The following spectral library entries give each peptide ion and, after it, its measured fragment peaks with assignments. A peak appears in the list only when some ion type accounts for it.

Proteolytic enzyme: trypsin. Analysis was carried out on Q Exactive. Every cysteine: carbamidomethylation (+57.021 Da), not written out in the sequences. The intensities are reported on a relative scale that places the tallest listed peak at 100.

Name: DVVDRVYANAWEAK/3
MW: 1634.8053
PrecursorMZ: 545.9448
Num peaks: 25
102.06 5 E immonium
129.10 23 y1-H2O
130.09 12 y1-NH3
136.08 21 Y immonium
147.11 16 y1
159.09 32 W immonium
186.09 3 int AN
187.11 100 a2
200.14 4 y2-H2O
201.12 2 y2-NH3
215.10 12 b2
218.15 22 y2
316.13 3 int WE
329.18 12 y3-H2O
347.19 5 y3
371.20 5 int VDR
387.17 2 int AWE
470.28 3 int VVDR
533.27 6 y4
585.30 7 b5
604.32 7 y5
656.38 2 a6
684.37 3 b6
789.39 2 y7
1421.72 18 y12
Assignment confidence: 99%